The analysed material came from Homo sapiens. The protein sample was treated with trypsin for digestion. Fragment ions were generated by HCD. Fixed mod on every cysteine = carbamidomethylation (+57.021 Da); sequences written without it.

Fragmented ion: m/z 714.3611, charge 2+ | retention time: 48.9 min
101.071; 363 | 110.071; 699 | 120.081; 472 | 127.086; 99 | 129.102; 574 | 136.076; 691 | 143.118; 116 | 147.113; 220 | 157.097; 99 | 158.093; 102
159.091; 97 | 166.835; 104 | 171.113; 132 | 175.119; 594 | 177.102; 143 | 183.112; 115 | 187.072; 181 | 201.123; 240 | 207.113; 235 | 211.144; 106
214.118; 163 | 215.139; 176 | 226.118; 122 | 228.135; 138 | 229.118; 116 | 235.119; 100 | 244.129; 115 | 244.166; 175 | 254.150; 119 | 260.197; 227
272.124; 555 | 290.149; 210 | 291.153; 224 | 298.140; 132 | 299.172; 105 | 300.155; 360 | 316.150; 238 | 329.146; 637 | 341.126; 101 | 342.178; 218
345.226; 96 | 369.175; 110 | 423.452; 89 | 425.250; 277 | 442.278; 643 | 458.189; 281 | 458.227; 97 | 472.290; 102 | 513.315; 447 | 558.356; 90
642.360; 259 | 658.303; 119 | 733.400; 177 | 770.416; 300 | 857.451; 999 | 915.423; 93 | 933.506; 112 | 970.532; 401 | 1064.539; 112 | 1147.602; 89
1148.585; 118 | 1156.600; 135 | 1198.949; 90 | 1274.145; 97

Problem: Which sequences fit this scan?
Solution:
1. (carb)-DLGELSQEAPGLR	0.99

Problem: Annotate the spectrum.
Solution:
175.119: y1
345.226: y3
442.278: y4
513.315: y5
642.360: y6
770.416: y7
857.451: y8
970.532: y9
1156.600: y11
272.124: b2
329.146: b3
458.189: b4
658.303: b6
158.093: y1-NH3
425.250: y4-NH3
244.129: a2
143.118: int. LG-CO
171.113: int. LG
183.112: int. LS-H2O
187.072: int. GE
201.123: int. LS
226.118: int. APG
298.140: int. EAP
300.155: int. LGE
458.227: int. ELSQ
101.071: Imm-Q

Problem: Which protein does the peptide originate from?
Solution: Pleckstrin homology domain-containing family O member 2 (PLEKHO2, Q8TD55), residues 463 to 475.